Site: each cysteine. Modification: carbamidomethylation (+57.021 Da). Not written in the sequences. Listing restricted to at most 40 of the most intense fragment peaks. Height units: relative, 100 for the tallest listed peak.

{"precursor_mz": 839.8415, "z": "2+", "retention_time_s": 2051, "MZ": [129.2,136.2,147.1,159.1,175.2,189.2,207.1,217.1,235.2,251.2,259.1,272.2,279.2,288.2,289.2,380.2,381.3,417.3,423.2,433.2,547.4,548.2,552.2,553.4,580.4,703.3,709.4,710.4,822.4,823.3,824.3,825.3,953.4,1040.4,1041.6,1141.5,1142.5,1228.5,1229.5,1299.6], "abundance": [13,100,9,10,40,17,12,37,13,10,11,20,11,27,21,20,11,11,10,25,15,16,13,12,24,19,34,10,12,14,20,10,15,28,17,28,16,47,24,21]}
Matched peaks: 136.2 [Imm-Y] | 175.2 [y_1] | 189.2 [a_2] | 217.1 [b_2] | 272.2 [y_2-NH3] | 289.2 [y_2] | 380.2 [b_3] | 423.2 [a_4] | 433.2 [y_4 or b_4-H2O] | 580.4 [y_5] | 709.4 [y_6] | 710.4 [y_6 13C] | 824.3 [y_7] | 825.3 [y_7 13C] | 953.4 [y_8] | 1040.4 [y_9] | 1041.6 [y_9 13C] | 1141.5 [y_10] | 1142.5 [y_10 13C] | 1228.5 [y_11] | 1229.5 [y_11 13C] | 1299.6 [y_12]
Best hit: TDYASTSEDEFGSNR - firm
Molecular formula: C68H99N19O31 | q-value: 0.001 | Source protein: Centrosomal protein of 170 kDa (CEP170, Q5SW79) | Location: 1235-1249 | Termini: one end was not made by the enzyme | Order not fixed by the main ion series: T1-D2, F11-S13

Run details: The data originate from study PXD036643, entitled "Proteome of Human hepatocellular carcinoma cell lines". This sample is of Homo sapiens origin. Cells lysed in T-PER with sonication, FASP trypsin digestion, high-pH reversed-phase tip fractionation into six fractions; nanoLC C18 80-min gradient on Orbitrap Fusion Lumos, DDA with HCD and ion-trap MS2. Sample details: run type: fraction series; strain: HCCLM3; material: cultured cells; health: hepatocellular carcinoma; medium: DMEM with 10% fetal bovine serum; extract: whole-cell lysate tryptic peptides, high-pH reversed-phase fractionated; fraction: 1. Enzymatic digestion was performed using trypsin. The fragmentation method was HCD. Fragment masses are of low resolution, good to about 0.5 m/z.